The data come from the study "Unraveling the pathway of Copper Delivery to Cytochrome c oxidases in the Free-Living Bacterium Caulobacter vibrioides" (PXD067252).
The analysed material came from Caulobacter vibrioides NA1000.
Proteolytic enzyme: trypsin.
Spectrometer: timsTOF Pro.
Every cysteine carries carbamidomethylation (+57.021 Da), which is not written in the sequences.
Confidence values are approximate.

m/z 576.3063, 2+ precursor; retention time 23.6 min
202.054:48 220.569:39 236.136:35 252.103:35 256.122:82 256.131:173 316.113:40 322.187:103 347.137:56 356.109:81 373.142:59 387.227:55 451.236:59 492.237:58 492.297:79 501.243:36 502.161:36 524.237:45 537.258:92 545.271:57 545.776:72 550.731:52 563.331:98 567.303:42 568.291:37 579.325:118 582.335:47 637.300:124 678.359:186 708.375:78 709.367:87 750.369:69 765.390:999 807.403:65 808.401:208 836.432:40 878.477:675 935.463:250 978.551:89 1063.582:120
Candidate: SSVIGEEFRK
P(correct): 90%
Mods: none; Elemental formula: C50H82N14O17; Theoretical neutral mass: 1150.5982 Da; Mass error: -0.2 ppm; Explained intensity: 46%; Bonds covered: 4 of 9; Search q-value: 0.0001; Protein match: D-xylonate dehydratase (xylD, Q9A9Z2); Location: 401-410; Organism: Caulobacter vibrioides; Precursor neutral mass: 1150.598 Da
Marked peaks:
202.054 48 ?
220.569 39 ?
236.136 35 ?
252.103 35 ?
256.122 82 ?
256.131 173 b3-H2O
316.113 40 internal GEE
322.187 103 ?
347.137 56 ?
356.109 81 ?
373.142 59 ?
387.227 55 b4
451.236 59 ?
492.237 58 ?
492.297 79 ?
501.243 36 ?
502.161 36 ?
524.237 45 ?
537.258 92 ?
545.271 57 ?
545.776 72 ?
550.731 52 ?
563.331 98 ?
567.303 42 p-H2O^2
568.291 37 ?
579.325 118 y4
582.335 47 ?
637.300 124 ?
678.359 186 ?
708.375 78 y5
709.367 87 ?
750.369 69 ?
765.390 999 y6
807.403 65 ?
808.401 208 ?
836.432 40 ?
878.477 675 y7
935.463 250 ?
978.551 89 ?
1063.582 120 ?
Further peaks fit a co-eluting peptide: AM[Oxidation]QEDAAVFR, charge 2, m/z 577.27; its peaks: y2 322.187, b3 347.137, y4 492.297, y5 563.331, y6 678.359, y7 807.403, y8 935.463